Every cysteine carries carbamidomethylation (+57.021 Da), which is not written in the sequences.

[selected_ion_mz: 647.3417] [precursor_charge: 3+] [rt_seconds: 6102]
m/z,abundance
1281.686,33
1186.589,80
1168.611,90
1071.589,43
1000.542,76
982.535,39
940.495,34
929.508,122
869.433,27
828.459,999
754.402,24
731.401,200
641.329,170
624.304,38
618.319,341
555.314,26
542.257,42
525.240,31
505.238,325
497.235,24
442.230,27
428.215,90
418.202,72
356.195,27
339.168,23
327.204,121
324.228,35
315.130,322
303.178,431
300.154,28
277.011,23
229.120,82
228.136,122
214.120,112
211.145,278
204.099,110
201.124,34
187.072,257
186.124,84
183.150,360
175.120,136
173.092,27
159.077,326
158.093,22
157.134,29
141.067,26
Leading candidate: DAQLNVLDAATPLLSDGAR [99%]
Modified residues: none
Monoisotopic mass: 1939.0011 Da
Share of listed intensity explained: 95%
Bonds covered: 16 of 18
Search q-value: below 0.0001
Peak annotations: 158.093 y1-17, 159.077 a2, 173.092 internal-AT, 175.120 y1, 183.150 internal-PL-28, 186.124 internal-NV-28, 187.072 b2, 201.124 internal-LS, 211.145 internal-PL, 214.120 internal-NV, 228.136 internal-LN, 229.120 internal-LD, 300.154 internal-LDA, 303.178 y3, 315.130 b3, 324.228 internal-PLL, 327.204 internal-LNV, 356.195 internal-QLN, 418.202 y4, 428.215 b4, 442.230 internal-NVLD, 505.238 y5, 525.240 b5-17, 542.257 b5, 618.319 y6, 624.304 b6-17, 641.329 b6, 731.401 y7, 754.402 b7, 828.459 y8, 869.433 b8, 929.508 y9, 982.535 y10-18, 1000.542 y10, 1071.589 y11, 1168.611 y12-18, 1186.589 y12, 1281.686 y13-18

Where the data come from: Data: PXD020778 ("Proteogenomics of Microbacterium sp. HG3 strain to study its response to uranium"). Taxon: Microbacterium sp. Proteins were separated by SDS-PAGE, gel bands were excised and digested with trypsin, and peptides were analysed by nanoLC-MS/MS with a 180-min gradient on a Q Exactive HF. Experimental condition: strain: HG3. Proteolytic enzyme: trypsin. The measurements were made on Q Exactive HF.